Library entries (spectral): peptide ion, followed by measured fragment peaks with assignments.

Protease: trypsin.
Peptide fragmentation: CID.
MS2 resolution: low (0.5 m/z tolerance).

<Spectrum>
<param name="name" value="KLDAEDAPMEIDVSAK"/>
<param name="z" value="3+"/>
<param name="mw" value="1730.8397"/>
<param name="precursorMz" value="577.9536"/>
<productMz>210.0 210.9 211.9 213.0 305.1 351.1 355.0 420.7 421.7 428.0 486.2 487.3 493.0 495.4 496.5 519.3 528.9 536.8 541.8 542.9 546.7 550.8 556.6 559.1 560.0 560.9 565.4 566.3 568.6 569.3 607.4 632.3 633.1 665.0 714.4 743.4 744.3 757.9 761.3 767.3</productMz>
<i>17 15 17 17 7 8 7 20 9 15 8 12 10 73 9 17 8 7 11 13 9 28 12 27 100 36 8 15 28 38 14 15 9 8 9 31 12 8 17 13</i>
<ion>"" "" "" "" "y3" "" "" "b8^2" "" "" "b9^2 or y9-H2O^2" "" "" "y9^2" "" "y5" "" "" "b10-H2O^2" "" "" "b10^2" "" "" "" "" "" "" "" "" "b11^2" "y6" "" "b12^2" "b13^2" "b7" "b7 13C" "b14^2" "y7" ""</ion>
</Spectrum>
Confidence: 99%

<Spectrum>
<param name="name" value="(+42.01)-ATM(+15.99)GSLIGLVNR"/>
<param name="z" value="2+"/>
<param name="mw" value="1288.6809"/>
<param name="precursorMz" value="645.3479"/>
<productMz>289.1 354.0 356.0 388.2 421.0 501.2 538.9 547.0 558.3 559.2 563.1 588.8 601.1 602.2 607.2 609.1 609.9 612.0 613.4 617.9 619.2 625.2 626.2 627.1 628.1 628.9 633.8 636.3 671.4 672.3 732.3 733.3 789.3 811.6 861.3 861.9 902.4 903.4 1001.5 1002.5</productMz>
<i>20 16 12 36 8 20 6 7 88 18 9 24 29 8 7 12 12 6 7 11 26 12 10 52 37 9 9 100 37 9 71 18 18 6 18 16 38 17 43 13</i>
<ion>"y2" "" "" "y3" "" "y4" "" "" "y5" "y5 13C" "" "y11^2" "" "" "" "" "" "" "" "" "b6" "" "" "" "" "" "" "p-H2O^2" "y6" "y6 13C" "b7" "b7 13C" "b8" "" "" "" "b9" "b9 13C" "b10" "b10 13C"</ion>
</Spectrum>
Confidence: 99%